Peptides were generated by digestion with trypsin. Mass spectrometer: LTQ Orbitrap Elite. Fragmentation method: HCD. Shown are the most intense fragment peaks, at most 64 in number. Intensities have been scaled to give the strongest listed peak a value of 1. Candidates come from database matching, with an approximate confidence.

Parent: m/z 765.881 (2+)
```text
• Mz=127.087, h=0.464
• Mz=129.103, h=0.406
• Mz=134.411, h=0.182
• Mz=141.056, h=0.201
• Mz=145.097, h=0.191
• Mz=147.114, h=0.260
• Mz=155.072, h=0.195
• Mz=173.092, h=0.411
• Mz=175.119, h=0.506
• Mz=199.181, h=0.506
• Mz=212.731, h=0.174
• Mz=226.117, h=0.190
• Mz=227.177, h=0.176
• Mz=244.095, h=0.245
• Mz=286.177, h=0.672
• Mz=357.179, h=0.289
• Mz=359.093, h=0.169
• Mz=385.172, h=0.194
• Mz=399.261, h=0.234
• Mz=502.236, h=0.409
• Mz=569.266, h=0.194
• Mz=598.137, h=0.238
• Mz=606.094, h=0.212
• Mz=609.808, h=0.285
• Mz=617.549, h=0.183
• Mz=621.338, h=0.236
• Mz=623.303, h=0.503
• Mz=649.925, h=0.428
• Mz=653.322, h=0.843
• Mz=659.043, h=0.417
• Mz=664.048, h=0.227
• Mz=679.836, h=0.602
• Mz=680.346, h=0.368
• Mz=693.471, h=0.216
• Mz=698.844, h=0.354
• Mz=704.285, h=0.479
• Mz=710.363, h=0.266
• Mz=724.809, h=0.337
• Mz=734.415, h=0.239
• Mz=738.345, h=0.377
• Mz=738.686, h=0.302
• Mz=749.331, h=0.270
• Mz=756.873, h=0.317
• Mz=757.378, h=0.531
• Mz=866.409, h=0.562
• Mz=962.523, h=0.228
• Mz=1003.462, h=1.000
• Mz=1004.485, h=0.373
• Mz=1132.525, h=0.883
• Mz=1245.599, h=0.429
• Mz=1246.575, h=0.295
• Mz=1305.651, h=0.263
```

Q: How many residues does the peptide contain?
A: 13 amino acid residues.

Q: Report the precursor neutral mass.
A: 1529.747 Da [(m/z − 1.00728) × 2].

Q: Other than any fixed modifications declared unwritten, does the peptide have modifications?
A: Modifications to report: none.

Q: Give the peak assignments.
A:
175.119 y1 +R
738.345 y6
866.409 y7 +Q
1003.462 y8 +H
502.236 y8++
1245.599 y10 +IE
679.836 y11++ +I
173.092 b2 +TA
286.177 b3 +I
399.261 b4 +I
145.097 a2
756.873 prec-H2O++
757.378 prec-NH3++

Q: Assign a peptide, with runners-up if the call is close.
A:
#1 TAIIEHQDTFAER - 99%

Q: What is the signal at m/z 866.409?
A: m/z 866.409 is labelled y7, which refers to the last 7 residues (QDTFAER), charge 1+.

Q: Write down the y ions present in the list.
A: y1, y6, y7, y8, y10 and y11.

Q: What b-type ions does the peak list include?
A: b2, b3 and b4.